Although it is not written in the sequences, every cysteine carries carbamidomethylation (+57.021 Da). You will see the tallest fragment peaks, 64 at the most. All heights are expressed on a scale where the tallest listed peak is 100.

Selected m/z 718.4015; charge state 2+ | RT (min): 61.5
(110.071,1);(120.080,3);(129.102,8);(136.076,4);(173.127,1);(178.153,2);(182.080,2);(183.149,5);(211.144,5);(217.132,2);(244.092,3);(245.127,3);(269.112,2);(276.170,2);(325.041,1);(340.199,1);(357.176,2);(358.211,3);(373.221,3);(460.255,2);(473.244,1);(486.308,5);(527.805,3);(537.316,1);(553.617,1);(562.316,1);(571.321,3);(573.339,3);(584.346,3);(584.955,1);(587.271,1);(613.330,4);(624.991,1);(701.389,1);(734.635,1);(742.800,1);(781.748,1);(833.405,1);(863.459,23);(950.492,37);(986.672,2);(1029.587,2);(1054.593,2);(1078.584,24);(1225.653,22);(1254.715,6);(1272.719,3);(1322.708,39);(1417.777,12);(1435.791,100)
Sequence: LPFKSPIRDISY [99%]
Modified residues: none | Chemical formula: C68H106N16O18 | Calculated mass: 1434.7871 Da | Bonds covered: 8 of 11 | Precursor neutral mass: 1434.788 Da | Order not fixed by the main ion series: P6-D9
Fragment matches:
(110.071,1) (?);(120.080,3) (imm(F));(129.102,8) (?);(136.076,4) (imm(Y));(173.127,1) (?);(178.153,2) (?);(182.080,2) (y1);(183.149,5) (a2);(211.144,5) (b2);(217.132,2) (int PF-CO);(244.092,3) (?);(245.127,3) (int PF);(269.112,2) (y2);(276.170,2) (int FK);(325.041,1) (?);(340.199,1) (b3-H2O);(357.176,2) (?);(358.211,3) (b3);(373.221,3) (int PFK);(460.255,2) (int PFKS);(473.244,1) (?);(486.308,5) (b4);(527.805,3) (b9++);(537.316,1) (?);(553.617,1) (?);(562.316,1) (?);(571.321,3) (?);(573.339,3) (b5);(584.346,3) (b10++);(584.955,1) (?);(587.271,1) (?);(613.330,4) (y10++);(624.991,1) (?);(701.389,1) (?);(734.635,1) (?);(742.800,1) (?);(781.748,1) (?);(833.405,1) (?);(863.459,23) (y7);(950.492,37) (y8);(986.672,2) (?);(1029.587,2) (?);(1054.593,2) (b9);(1078.584,24) (y9);(1225.653,22) (y10);(1254.715,6) (b11);(1272.719,3) (?);(1322.708,39) (y11);(1417.777,12) (?);(1435.791,100) (prec)

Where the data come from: Sample conditions: organism: Homo sapiens infected with Mycobacterium bovis BCG; strain: THP-1; material: macrophage-like cells (PMA-differentiated); treatment: infection with BCG-GFP; extract: HLA class I-bound peptides (W6/32 immunoprecipitation); fraction: pooled odd HPLC fractions. Note that the peptides were measured with no protease digestion. MS/MS acquired on Orbitrap Fusion Lumos.